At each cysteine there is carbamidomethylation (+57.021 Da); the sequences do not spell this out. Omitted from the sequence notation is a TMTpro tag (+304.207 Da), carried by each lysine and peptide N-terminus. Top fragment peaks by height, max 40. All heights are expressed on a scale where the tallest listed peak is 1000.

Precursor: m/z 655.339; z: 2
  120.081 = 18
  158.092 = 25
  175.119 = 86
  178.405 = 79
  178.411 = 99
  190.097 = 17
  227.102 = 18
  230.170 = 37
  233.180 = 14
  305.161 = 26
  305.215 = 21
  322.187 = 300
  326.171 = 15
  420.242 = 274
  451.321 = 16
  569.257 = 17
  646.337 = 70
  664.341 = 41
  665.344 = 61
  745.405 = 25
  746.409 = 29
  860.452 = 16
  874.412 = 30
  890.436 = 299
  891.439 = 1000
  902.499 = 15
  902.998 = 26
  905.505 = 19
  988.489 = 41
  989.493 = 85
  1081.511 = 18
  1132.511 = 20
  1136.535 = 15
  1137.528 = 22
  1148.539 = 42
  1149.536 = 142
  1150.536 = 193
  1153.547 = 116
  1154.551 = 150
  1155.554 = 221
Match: DPEVNEFR [45%]; DPEVQDFR [25%]
The fragments do not clearly separate these candidates.
Peak identities, assuming the first: 120.081 -> imm(F) | 158.092 -> y1-17 | 175.119 -> y1 | 305.161 -> y2-17 | 305.215 -> tag ion | 322.187 -> y2 | 326.171 -> PEV internal | 420.242 -> b1 | 569.257 -> PEVNE internal | 646.337 -> b3 | 664.341 -> y5 | 745.405 -> b4 | 890.436 -> y7 | 988.489 -> b6

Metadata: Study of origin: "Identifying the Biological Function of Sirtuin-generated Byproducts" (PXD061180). The sample analysed here came from Homo sapiens. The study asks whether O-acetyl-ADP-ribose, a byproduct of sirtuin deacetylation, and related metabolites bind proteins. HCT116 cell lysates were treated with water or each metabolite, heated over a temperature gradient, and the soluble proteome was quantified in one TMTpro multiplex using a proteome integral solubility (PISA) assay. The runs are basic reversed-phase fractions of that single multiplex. Recorded for this sample: strain: HCT116; material: cell lysate; extract: soluble fraction after 48-58 °C heat gradient; multiplexed treatments: water control, O-acetyl-ADP-ribose, ADP-ribose, nicotinamide, NAD, AMP (1 mM each). The protease here was trypsin. The spectra come from Orbitrap Fusion Lumos, and fragmentation was by HCD.